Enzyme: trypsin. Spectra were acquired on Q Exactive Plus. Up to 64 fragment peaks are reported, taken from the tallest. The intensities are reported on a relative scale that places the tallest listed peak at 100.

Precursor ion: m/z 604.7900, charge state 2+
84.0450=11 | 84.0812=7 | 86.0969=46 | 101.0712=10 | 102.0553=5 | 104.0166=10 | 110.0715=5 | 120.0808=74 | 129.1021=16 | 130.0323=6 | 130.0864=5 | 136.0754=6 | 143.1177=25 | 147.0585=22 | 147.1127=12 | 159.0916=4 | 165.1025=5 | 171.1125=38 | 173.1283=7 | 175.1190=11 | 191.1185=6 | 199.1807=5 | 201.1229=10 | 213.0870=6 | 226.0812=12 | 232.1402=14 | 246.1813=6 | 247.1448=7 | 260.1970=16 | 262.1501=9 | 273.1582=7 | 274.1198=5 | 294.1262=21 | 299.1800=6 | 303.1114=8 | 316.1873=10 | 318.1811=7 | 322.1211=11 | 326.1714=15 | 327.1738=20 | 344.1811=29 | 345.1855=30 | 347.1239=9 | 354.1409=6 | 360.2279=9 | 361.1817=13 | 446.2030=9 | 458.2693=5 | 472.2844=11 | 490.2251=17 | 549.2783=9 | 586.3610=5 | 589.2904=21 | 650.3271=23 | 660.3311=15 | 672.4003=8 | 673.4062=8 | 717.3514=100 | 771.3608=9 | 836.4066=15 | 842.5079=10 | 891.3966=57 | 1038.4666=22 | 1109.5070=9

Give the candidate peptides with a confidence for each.
#1 VAFC(pam)GAVEEGR	90%

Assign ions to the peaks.
175.1190: y1, 232.1402: y2, 361.1817: y3, 490.2251: y4, 589.2904: y5, 660.3311: y6, 717.3514: y7, 891.3966: y8, 446.2030: y8^2+, 1038.4666: y9, 1109.5070: y10, 171.1125: b2, 318.1811: b3, 143.1177: a2, 294.1262: internal FC(pam)-28, 303.1114: internal C(pam)GA, 322.1211: internal FC(pam), 84.0450: Imm-E-18, 102.0553: Imm-E, 120.0808: Imm-F

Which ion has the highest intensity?
The signal at m/z 717.3514 corresponds to y7, namely the last 7 residues (GAVEEGR), charge 1+.

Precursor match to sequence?
The calculated m/z comes out at 604.7901, for an error of -0.1 ppm.